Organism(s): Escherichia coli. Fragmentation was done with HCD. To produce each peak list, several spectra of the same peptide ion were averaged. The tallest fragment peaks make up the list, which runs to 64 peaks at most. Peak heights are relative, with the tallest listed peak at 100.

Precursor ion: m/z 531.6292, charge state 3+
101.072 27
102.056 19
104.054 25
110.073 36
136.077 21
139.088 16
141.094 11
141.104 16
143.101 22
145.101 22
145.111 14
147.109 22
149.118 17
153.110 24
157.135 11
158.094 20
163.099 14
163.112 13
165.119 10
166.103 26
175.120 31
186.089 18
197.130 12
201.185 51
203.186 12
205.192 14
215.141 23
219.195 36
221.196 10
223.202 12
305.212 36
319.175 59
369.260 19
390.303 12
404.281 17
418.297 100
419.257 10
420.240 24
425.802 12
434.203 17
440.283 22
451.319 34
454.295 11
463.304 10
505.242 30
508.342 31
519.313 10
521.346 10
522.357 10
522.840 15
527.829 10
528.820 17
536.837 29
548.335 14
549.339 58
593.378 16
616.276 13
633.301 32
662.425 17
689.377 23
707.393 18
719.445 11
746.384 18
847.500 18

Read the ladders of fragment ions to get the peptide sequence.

Precursor: m/z 531.6292; charge: 3+; neutral mass: 1591.866 Da.

y series, reading in from the C-terminus, initial value water plus a proton (19.018):
y1 175.120: +156.102 = R
y3 319.175: +144.055 = a gap that may be G + S (this step gives no order)
y4 434.203: +115.028 = D
y5 505.242: +71.039 = A
y6 633.301: +128.059 = Q
y7 746.384: +113.083 = L/I
Interval from the last y ion to the full peptide (MH+): 846.49 = an unresolved gap

b ions in order from the N-terminus, measured from a proton (1.007):
b1 418.297: +417.290 = L/I with the terminal +304.21
b2 549.339: +131.042 = M
b3 662.425: +113.086 = L/I
b4 719.445: +57.020 = G
b5 847.500: +128.055 = Q

Reading, N- to C-terminus: (itraq8)-LMLGQLQAD<gap 144.055>R (unresolved stretches are given as masses). Each L may be isoleucine.

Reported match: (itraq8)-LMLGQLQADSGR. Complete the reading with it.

144.055 Da is SG, whose residues add up to 144.053.
The peptide's calculated mass is 1591.866 Da.

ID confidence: almost certain, 99%
Peak assignments:
| m/z | ion |
|---|---|
| 175.12 | y1 |
| 319.18 | y3 |
| 434.20 | y4 |
| 505.24 | y5 |
| 633.30 | y6 |
| 746.38 | y7 |
| 418.30 | b1 |
| 549.34 | b2 |
| 662.43 | b3 |
| 719.45 | b4 |
| 847.50 | b5 |
| 158.09 | y1-NH3 |
| 616.28 | y6-NH3 |
| 390.30 | a1 |
| 521.35 | a2 |
| 101.07 | Q immonium |
| 104.05 | M immonium |
| 305.21 | whole tag |